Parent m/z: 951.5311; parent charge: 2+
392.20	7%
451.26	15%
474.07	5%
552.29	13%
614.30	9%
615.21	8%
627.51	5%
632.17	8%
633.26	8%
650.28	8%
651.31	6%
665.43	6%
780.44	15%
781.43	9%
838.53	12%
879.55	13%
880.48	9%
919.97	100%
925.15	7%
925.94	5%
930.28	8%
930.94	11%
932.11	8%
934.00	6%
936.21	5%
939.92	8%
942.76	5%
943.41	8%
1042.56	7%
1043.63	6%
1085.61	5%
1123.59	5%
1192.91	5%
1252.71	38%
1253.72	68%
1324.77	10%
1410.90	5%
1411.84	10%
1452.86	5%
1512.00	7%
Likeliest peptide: NLTYSAPLYVDITK[TMTpro], confident
Modifications: a TMTpro tag on K14
Error: +0.3 ppm
Matched intensity: 32%
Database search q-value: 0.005
From protein: DNA-directed RNA polymerase II subunit RPB2 (Polr2b, Q8CFI7)
Protein's organism: Mus musculus
Neutral mass: 1901.048 Da
Annotated peaks: {"451.26": "y1", "474.07": "b4-H2O", "552.29": "y2", "632.17": "b6-H2O", "633.26": "b6-NH3", "650.28": "b6", "665.43": "y3", "780.44": "y4", "781.43": "y4 isotope", "879.55": "y5", "880.48": "y5 isotope", "1042.56": "y6", "1252.71": "y8", "1410.90": "y10"}

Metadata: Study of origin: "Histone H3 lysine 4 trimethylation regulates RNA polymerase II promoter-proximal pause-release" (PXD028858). Taxon: Mus musculus. Recorded for this sample: strain: E14 embryonic stem cells, DPY30-mAID; material: cells; extract: immunoprecipitate; mixed conditions: vehicle (DMSO) 0 h and auxin 8 h; anti-RNA polymerase II and IgG control pull-downs. The enzyme used for digestion was trypsin. Spectra were acquired by CID fragmentation; the instrument was Orbitrap Fusion Lumos. Fragment masses are of low resolution, good to about 0.5 m/z.